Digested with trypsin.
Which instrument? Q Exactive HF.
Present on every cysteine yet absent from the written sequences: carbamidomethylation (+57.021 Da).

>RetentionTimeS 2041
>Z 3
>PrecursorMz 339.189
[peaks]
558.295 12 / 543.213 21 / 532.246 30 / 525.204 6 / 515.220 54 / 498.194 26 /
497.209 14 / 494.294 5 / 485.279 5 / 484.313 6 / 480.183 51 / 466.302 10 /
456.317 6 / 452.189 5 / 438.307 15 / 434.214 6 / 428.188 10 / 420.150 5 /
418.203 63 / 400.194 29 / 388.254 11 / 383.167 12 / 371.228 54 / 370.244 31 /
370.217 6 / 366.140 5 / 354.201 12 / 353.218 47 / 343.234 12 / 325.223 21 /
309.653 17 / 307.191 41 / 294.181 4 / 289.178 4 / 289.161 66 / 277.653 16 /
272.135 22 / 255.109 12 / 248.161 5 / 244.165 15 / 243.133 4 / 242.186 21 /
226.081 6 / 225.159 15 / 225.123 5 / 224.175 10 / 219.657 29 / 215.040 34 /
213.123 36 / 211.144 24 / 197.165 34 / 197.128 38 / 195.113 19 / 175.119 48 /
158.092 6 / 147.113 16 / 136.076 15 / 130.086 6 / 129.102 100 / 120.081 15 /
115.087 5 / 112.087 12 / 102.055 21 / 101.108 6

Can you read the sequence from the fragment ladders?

The precursor at m/z 339.189 with charge 3+ has a neutral mass of 1014.545 Da.

We read the y series from the C-terminus, starting from water plus a proton (19.018):
y1 175.119: +156.101 = R
y2 289.161: +114.042 = N
y3 418.203: +129.042 = E
y4 532.246: +114.043 = N
Final y -> MH+: 483.31 = an open gap

From the N-terminus, the b series, with one proton (1.007) as its origin:
b2 242.186: +241.179 = a gap that may be K + L/I (this step gives no order)
b3 371.228: +129.042 = E
b4 484.313: +113.085 = L/I

Together the steps give [241.179]ELNENR, with each open stretch written as its mass. L stands for leucine or isoleucine, which have the same mass.

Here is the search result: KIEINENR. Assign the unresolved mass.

241.179 Da is KI, whose residues add up to 241.179.
Calculated mass 1014.546 Da; observed 1014.545 Da.

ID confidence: near certain, 99%
Explained peaks:
175.12,y1
289.16,y2
418.20,y3
532.25,y4
242.19,b2
371.23,b3
484.31,b4
158.09,y1-NH3
272.14,y2-NH3
400.19,y3-H2O
515.22,y4-NH3
224.18,b2-H2O
225.16,b2-NH3
353.22,b3-H2O
354.20,b3-NH3
466.30,b4-H2O
101.11,a1
343.23,a3
456.32,a4
102.06,imm. E
112.09,imm. R-NH3